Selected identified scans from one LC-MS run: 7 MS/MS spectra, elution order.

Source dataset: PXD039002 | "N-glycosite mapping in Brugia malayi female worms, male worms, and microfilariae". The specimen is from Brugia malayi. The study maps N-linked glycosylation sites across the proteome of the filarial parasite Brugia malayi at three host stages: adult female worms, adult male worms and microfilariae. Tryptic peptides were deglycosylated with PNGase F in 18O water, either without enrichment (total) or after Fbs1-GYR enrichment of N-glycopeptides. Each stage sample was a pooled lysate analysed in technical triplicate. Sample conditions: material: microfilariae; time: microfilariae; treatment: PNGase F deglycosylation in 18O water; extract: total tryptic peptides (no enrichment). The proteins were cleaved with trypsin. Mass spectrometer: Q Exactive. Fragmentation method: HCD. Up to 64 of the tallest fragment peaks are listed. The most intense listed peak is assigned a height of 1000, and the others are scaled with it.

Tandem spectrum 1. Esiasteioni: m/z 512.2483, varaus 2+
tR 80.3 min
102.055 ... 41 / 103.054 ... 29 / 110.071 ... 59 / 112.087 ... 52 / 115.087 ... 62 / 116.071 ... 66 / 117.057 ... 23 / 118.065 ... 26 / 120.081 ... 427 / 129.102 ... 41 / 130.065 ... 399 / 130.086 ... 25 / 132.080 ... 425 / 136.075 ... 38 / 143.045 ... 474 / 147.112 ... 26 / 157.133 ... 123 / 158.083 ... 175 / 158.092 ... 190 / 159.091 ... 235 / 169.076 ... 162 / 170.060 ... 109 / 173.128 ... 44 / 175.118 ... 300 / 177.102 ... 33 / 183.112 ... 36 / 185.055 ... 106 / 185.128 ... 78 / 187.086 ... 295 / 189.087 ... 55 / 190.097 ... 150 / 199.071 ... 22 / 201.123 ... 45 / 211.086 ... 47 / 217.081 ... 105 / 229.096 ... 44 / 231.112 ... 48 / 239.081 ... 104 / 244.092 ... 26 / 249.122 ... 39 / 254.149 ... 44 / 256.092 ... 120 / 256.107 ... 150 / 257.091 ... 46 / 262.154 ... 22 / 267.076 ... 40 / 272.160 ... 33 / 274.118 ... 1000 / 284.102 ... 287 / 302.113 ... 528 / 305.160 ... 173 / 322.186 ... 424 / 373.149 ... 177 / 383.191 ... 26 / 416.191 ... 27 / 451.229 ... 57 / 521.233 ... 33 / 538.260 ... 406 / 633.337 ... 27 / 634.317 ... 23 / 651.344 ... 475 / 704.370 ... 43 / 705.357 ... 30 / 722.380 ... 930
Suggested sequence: DWALSEFR
Match confidence: 99%
Mass error: -0.1 ppm
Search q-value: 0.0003
Peak labels: 274.12 -> a2, 722.38 -> y6, 302.11 -> b2, 651.34 -> y5, 120.08 -> imm. F, 322.19 -> y2, 538.26 -> y4, 175.12 -> y1, 284.10 -> b2-H2O, 159.09 -> imm. W, 158.09 -> y1-NH3, 373.15 -> b3, 305.16 -> y2-NH3, 157.13 -> internal AL-CO, 217.08 -> internal SE, 185.13 -> internal AL, 451.23 -> y3, 189.09 -> internal SE-CO, 112.09 -> imm. R-NH3, 201.12 -> internal LS, 254.15 -> internal ALS-H2O, 173.13 -> internal LS-CO, 704.37 -> y6-H2O, 102.06 -> imm. E, 183.11 -> internal LS-H2O, 272.16 -> internal ALS, 521.23 -> y4-NH3, 705.36 -> y6-NH3, 633.34 -> y5-H2O, 634.32 -> y5-NH3, 199.07 -> internal SE-H2O

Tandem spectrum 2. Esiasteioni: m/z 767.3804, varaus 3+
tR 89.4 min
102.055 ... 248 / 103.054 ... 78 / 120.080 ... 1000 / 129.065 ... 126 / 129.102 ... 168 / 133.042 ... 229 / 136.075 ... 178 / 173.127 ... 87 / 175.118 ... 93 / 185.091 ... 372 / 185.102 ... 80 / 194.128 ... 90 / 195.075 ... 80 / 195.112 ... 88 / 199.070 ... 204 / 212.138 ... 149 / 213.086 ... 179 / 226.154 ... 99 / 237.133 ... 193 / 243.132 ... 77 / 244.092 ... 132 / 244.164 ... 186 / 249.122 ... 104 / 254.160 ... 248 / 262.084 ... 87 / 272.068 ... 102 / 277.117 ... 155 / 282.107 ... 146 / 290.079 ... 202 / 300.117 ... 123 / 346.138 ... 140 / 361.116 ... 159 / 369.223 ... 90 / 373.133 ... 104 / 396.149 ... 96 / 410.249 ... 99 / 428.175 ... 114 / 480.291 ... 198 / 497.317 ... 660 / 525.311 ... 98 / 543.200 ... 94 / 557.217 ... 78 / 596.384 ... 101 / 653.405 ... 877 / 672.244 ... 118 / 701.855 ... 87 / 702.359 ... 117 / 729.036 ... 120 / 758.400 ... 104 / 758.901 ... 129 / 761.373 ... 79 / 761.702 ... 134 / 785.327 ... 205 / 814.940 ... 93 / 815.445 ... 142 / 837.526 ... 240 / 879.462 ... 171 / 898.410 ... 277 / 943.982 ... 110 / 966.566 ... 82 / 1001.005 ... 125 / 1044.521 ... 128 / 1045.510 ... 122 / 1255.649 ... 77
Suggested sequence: DPSNEELIFEC[Carbamidomethyl]EAIGVPRPK
Match confidence: 99%
Mass error: +1.7 ppm
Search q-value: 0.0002
Peak labels: 120.08 -> imm. F, 653.41 -> y6, 497.32 -> y4, 185.09 -> a2, 898.41 -> b8, 102.06 -> imm. E, 254.16 -> internal PR, 837.53 -> y8, 133.04 -> imm. C(cam), 785.33 -> b7, 290.08 -> internal EC[Carbamidomethyl], 480.29 -> y4-NH3, 244.16 -> y2, 213.09 -> b2, 879.46 -> y15(2+), 129.10 -> y1-H2O, 361.12 -> internal C[Carbamidomethyl]EA, 277.12 -> internal FE, 282.11 -> b3-H2O, 815.45 -> y14(2+)+i, 761.70 -> p-NH3(3+), 244.09 -> internal NE, 758.90 -> y13(2+)+i, 1044.52 -> y18(2+), 1001.01 -> y17(2+), 300.12 -> b3, 729.04 -> y19(3+), 672.24 -> b6, 702.36 -> y12(2+)+i, 428.18 -> internal PSNE, 943.98 -> y16(2+), 373.13 -> internal NEE, 758.40 -> y13(2+), 249.12 -> internal FE-CO, 272.07 -> internal EC[Carbamidomethyl]-H2O, 596.38 -> y5, 410.25 -> internal GVPR, 226.15 -> y2-H2O, 396.15 -> b4-H2O, 543.20 -> b5, 814.94 -> y14(2+), 701.86 -> y12(2+), 262.08 -> internal EC[Carbamidomethyl]-CO, 966.57 -> y9, 195.08 -> b2-H2O, 761.37 -> p-H2O(3+), 557.22 -> internal PSNEE, 1255.65 -> y11, 243.13 -> internal EL

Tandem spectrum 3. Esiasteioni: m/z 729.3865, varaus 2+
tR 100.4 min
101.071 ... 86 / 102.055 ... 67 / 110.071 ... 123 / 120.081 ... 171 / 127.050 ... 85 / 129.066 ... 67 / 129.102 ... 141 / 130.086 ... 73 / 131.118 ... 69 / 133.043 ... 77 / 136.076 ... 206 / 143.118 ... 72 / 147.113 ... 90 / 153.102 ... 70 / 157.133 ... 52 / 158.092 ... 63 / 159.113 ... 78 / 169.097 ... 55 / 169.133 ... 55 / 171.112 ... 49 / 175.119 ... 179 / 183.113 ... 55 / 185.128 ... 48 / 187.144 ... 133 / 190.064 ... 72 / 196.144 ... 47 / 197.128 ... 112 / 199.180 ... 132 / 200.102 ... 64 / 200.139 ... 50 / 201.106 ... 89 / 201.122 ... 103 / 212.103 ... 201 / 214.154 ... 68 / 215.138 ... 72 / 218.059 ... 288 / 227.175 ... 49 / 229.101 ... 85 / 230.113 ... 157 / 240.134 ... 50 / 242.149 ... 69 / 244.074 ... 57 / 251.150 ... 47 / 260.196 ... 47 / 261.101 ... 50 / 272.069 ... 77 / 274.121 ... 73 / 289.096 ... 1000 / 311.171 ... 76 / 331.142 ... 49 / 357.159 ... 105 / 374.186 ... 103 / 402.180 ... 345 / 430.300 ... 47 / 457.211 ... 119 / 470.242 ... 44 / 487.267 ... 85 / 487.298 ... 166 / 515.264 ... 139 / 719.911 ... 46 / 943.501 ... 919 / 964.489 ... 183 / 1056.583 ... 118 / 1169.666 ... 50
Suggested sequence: C[Carbamidomethyl]GALIPMLDLAQR
Match confidence: 99%
Mass error: +3.7 ppm
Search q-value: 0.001
Peak labels: 289.10 -> b3, 943.50 -> y8, 402.18 -> b4, 218.06 -> b2, 175.12 -> y1, 487.30 -> y4, 515.26 -> b5, 199.18 -> internal LI-CO, 457.21 -> internal PMLD, 1056.58 -> y9, 374.19 -> a4, 201.11 -> internal PM-CO, 101.07 -> imm. Q, 487.27 -> a5, 229.10 -> internal PM, 133.04 -> a1, 190.06 -> a2, 242.15 -> internal GAL, 129.07 -> internal GA, 200.10 -> internal AQ, 158.09 -> y1-NH3, 157.13 -> internal AL-CO, 1169.67 -> y10, 261.10 -> a3, 227.18 -> internal LI, 185.13 -> internal AL

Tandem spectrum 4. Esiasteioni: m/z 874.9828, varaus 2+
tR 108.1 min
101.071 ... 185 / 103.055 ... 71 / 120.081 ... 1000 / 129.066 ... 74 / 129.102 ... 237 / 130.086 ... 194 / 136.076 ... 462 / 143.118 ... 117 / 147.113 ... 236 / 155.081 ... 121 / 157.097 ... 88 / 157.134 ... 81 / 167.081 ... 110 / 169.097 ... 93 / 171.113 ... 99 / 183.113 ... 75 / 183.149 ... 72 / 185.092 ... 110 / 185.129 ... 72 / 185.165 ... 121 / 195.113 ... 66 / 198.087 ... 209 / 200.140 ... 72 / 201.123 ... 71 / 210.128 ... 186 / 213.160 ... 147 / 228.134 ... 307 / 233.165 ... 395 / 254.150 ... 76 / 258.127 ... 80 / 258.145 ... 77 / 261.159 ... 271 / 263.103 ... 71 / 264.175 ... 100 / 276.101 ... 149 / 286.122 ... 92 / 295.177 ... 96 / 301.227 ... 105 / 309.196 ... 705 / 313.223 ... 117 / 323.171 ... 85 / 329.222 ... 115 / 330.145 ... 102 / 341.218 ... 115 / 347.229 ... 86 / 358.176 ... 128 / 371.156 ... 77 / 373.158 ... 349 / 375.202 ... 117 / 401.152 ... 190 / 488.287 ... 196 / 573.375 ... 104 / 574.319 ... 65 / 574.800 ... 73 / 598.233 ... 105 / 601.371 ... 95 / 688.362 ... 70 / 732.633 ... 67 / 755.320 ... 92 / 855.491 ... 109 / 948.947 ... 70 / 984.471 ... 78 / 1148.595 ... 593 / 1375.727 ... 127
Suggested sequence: IFIGGLPSYLNAEQVK
Match confidence: 90%
Mass error: +0.1 ppm
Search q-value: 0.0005
Peak labels: 120.08 -> imm. F, 1148.60 -> y10, 136.08 -> imm. Y, 233.17 -> a2, 228.13 -> internal IGG, 261.16 -> b2, 129.10 -> y1-H2O, 147.11 -> y1, 488.29 -> b5, 130.09 -> y1-NH3, 101.07 -> imm. Q, 1375.73 -> b13, 375.20 -> internal FIGG, 341.22 -> internal IGGL, 573.38 -> a6, 601.37 -> b6, 574.80 -> y10(2+), 688.36 -> y6, 574.32 -> y5

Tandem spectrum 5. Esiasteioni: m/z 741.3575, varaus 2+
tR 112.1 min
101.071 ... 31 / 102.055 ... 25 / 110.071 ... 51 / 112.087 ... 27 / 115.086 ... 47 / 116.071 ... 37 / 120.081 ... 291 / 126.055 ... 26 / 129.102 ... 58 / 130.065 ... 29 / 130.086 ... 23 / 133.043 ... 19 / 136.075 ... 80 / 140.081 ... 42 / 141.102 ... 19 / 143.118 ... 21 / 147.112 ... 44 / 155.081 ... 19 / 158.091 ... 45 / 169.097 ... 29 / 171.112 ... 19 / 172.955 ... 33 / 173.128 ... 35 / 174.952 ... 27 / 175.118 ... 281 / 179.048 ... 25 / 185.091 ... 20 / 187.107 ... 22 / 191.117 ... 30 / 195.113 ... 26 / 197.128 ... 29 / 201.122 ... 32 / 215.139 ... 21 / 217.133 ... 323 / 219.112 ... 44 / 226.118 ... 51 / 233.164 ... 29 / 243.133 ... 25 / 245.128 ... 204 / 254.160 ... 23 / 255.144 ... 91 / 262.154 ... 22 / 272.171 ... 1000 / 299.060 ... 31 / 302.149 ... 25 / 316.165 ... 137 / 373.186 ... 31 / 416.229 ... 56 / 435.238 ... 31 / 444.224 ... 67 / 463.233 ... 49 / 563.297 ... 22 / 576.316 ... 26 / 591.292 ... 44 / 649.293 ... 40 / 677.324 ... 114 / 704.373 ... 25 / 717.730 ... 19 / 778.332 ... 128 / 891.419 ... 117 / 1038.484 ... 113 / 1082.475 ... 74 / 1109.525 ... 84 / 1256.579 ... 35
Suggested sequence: GAPFAFIEFDDPR
Match confidence: 99%
Mass error: +1.2 ppm
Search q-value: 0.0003
Peak labels: 272.17 -> y2, 217.13 -> internal PF-CO, 120.08 -> imm. F, 175.12 -> y1, 245.13 -> internal PF, 316.17 -> internal APF, 778.33 -> y6, 891.42 -> y7, 677.32 -> y11(2+), 1038.48 -> y8, 255.14 -> y2-NH3, 1109.53 -> y9, 444.22 -> b5, 416.23 -> a5, 226.12 -> b3, 463.23 -> internal PFAF, 158.09 -> y1-NH3, 591.29 -> b6, 219.11 -> internal FA, 649.29 -> y5, 1256.58 -> y10, 101.07 -> a2, 373.19 -> b4, 191.12 -> internal FA-CO, 169.10 -> internal AP, 112.09 -> imm. R-NH3, 576.32 -> internal PFAFI, 243.13 -> internal IE, 102.06 -> imm. E, 704.37 -> b7, 254.16 -> y2-H2O, 563.30 -> a6, 215.14 -> internal IE-CO, 141.10 -> internal AP-CO

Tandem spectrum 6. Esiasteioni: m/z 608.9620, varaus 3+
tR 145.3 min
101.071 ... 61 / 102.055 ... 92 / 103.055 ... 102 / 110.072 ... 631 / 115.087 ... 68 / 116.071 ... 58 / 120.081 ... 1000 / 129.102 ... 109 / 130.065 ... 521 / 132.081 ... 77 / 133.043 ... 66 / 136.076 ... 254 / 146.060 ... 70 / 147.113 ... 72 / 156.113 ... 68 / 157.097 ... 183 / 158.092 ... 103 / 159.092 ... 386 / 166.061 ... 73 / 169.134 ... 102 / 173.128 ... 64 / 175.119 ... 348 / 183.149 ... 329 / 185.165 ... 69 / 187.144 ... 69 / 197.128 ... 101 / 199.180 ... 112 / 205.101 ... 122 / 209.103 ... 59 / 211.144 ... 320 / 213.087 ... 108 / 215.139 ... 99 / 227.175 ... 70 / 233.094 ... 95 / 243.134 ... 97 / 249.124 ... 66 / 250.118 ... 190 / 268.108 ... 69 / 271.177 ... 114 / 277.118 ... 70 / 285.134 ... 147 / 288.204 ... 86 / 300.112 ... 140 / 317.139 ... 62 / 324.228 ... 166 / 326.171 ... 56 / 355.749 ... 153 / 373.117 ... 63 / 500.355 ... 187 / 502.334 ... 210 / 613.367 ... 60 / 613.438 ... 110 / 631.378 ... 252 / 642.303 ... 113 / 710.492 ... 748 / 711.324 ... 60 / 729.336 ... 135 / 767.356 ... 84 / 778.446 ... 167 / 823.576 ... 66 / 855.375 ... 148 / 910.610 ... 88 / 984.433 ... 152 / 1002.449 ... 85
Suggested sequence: NYFHPDC[Carbamidomethyl]LFETLIR
Match confidence: 90%
Mass error: -1.3 ppm
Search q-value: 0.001
Peak labels: 120.08 -> imm. F, 110.07 -> imm. H, 175.12 -> y1, 136.08 -> imm. Y, 631.38 -> y5, 502.33 -> y4, 250.12 -> a2, 778.45 -> y6, 271.18 -> y2-NH3, 158.09 -> y1-NH3, 102.06 -> imm. E, 288.20 -> y2, 133.04 -> imm. C(cam), 373.12 -> internal PDC[Carbamidomethyl], 613.37 -> y5-H2O
Likely co-fragmented peptide: C[Carbamidomethyl]RPVESWSLPLLVIR (3+), giving 317.14 -> b2, 500.36 -> y4, 613.44 -> y5, 642.30 -> b5, 710.49 -> y6, 729.34 -> b6, 823.58 -> y7, 910.61 -> y8, 1002.45 -> b8

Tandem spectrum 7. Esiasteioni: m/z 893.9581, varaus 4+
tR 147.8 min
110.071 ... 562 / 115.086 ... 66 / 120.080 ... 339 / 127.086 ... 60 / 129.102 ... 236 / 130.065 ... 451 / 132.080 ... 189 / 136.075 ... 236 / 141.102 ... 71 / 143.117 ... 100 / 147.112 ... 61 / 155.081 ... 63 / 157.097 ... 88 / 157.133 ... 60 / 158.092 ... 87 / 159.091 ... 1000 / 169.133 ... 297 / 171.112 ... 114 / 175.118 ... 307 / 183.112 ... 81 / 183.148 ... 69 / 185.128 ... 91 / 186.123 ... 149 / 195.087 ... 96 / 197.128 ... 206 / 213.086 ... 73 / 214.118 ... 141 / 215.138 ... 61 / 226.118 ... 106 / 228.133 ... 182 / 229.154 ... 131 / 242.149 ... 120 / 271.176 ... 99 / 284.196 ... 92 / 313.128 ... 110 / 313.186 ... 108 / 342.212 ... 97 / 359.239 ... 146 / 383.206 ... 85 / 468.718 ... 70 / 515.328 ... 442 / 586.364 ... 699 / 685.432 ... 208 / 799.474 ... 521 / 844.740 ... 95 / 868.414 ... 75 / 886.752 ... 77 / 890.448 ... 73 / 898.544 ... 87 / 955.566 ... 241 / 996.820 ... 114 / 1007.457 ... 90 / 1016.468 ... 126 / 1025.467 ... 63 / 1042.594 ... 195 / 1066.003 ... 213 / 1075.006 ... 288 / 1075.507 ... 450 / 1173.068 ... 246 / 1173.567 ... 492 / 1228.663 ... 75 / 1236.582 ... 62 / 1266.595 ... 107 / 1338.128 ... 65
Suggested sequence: LGIAATSC[Carbamidomethyl]HGWIIGEHGDSSVPVWSGVNVAGVALR
Match confidence: 90%
Mass error: +1.1 ppm
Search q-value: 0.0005
Peak labels: 159.09 -> imm. W, 586.36 -> y6, 110.07 -> imm. H, 799.47 -> y8, 1173.57 -> b23(2+)+i, 1075.51 -> b21(2+)+i, 515.33 -> y5, 175.12 -> y1, 169.13 -> internal VP-CO, 1075.01 -> b21(2+), 1173.07 -> b23(2+), 955.57 -> y10, 129.10 -> internal GV-CO, 1066.00 -> b21-H2O(2+), 685.43 -> y7, 197.13 -> internal VP, 1042.59 -> y11, 228.13 -> internal VAG, 186.12 -> internal VN-CO, 359.24 -> y3, 214.12 -> internal VN, 1016.47 -> b20-H2O(2+), 242.15 -> internal GIA, 171.11 -> b2, 313.19 -> internal VNV, 143.12 -> a2, 271.18 -> y2-NH3, 342.21 -> y3-NH3, 195.09 -> internal HG, 284.20 -> b3, 185.13 -> internal IA, 157.10 -> internal GV, 158.09 -> y1-NH3, 898.54 -> y9, 383.21 -> internal PVW, 1338.13 -> b26(2+), 1025.47 -> b20(2+), 157.13 -> internal IA-CO